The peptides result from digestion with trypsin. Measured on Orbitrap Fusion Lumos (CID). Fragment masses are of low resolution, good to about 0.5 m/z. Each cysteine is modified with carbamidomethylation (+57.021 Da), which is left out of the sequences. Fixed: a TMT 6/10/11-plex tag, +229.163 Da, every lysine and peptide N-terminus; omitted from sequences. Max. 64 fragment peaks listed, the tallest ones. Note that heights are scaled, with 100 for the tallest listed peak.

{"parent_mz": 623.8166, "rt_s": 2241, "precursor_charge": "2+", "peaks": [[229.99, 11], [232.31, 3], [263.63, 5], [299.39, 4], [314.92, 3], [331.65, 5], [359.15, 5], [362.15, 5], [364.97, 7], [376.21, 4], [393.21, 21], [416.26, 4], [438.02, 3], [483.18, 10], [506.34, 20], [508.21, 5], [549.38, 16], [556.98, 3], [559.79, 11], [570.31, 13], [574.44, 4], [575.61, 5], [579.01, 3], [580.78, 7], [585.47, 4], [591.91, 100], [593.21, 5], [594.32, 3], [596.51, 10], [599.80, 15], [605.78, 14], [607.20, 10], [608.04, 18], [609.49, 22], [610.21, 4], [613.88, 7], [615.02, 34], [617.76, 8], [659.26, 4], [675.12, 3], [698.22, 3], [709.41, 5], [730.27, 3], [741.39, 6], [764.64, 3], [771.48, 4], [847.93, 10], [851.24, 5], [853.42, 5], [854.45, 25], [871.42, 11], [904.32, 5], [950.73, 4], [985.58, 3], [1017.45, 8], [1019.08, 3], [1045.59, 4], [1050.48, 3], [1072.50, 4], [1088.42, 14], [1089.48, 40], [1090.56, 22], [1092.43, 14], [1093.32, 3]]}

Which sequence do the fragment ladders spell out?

A neutral mass of 1245.619 Da follows from the precursor at m/z 623.8166 with charge 2+.

y ions: C-terminus first, starting mass water plus a proton (19.018):
y? 376.21: +357.19 = possibly K(+229.16)
y? 741.39: +365.18 = a stretch that the mass alone does not identify
y? 854.45: +113.06 = L/I
From the last y ion up to MH+: 392.18 = Y with the terminal +229.16

We read the b series from the N-terminus, starting from a proton (1.007):
b1 393.21: +392.20 = Y with the terminal +229.16
b2 506.34: +113.13 = L/I
b? 871.42: +365.08 = a stretch that the mass alone does not identify
b? 985.58: +114.16 = N
b? 1072.50: +86.92 = S
Beyond the last b ion, up to the whole peptide (MH+, less water): 156.12 = R

Together the steps give YL(365.08 Da)NSR, with each open stretch written as its mass. Read L as L or I.

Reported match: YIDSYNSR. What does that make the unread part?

DSY weighs 365.122, for the gap of 365.08.
Peptide mass: 1245.619 Da (calculated).

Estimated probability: 0.95
Identified fragments:
* 376.21 = y3 +NSR
* 741.39 = y6 +DSY
* 854.45 = y7 +I
* 393.21 = b1 +Y
* 506.34 = b2 +I
* 871.42 = b5 +DSY
* 985.58 = b6 +N
* 1072.50 = b7 +S
* 359.15 = y3-NH3
* 853.42 = b5-H2O
* 593.21 = a3
* 615.02 = precursor-H2O++